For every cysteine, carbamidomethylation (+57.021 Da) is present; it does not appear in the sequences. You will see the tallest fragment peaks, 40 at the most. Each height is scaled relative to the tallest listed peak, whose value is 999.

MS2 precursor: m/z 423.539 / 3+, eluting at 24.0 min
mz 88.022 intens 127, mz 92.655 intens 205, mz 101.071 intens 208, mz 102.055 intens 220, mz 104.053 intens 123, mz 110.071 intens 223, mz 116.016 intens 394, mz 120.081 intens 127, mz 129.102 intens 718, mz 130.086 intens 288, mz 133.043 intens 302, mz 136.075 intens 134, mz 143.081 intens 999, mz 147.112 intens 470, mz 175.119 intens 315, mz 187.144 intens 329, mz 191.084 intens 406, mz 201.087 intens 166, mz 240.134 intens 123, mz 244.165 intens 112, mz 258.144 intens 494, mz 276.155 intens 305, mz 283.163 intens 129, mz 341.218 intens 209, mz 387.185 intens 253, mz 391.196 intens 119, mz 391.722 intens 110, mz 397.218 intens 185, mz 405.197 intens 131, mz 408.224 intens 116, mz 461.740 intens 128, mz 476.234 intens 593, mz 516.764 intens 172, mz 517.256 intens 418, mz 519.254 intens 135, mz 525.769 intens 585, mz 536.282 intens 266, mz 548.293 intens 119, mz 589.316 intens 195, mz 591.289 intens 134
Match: SMQEVEAYRR [secure]
Mods: none; Chemical formula: C52H85N17O18S; Calculated monoisotopic mass: 1267.5979 Da; Intensity explained: 30%; Bonds covered: 6 of 9; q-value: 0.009; Stretches of unproven order: V5-E6, A7-R9
Assigned peaks: Q immonium (101.071); E immonium (102.055); M immonium (104.053); Y immonium (136.075); y1 (175.119); a2 (191.084); y4++ (283.163); y6++ (397.218); y7++ (461.740); y8-H2O++ (516.764); y8-NH3++ (517.256); y8++ (525.769); y4-NH3 (548.293); y9++ (591.289)
Looks chimeric with: KFDQCLAEEK (3+, m/z 423.20): y1 (147.112); y2 (276.155); b3 (391.196); y3 (405.197); y4 (476.234); b4 (519.254); y5 (589.316)

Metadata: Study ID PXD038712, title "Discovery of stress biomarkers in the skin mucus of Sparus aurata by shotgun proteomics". The sample analysed here came from Sparus aurata. Proteins were proteolysed with trypsin. Instrument = Q Exactive.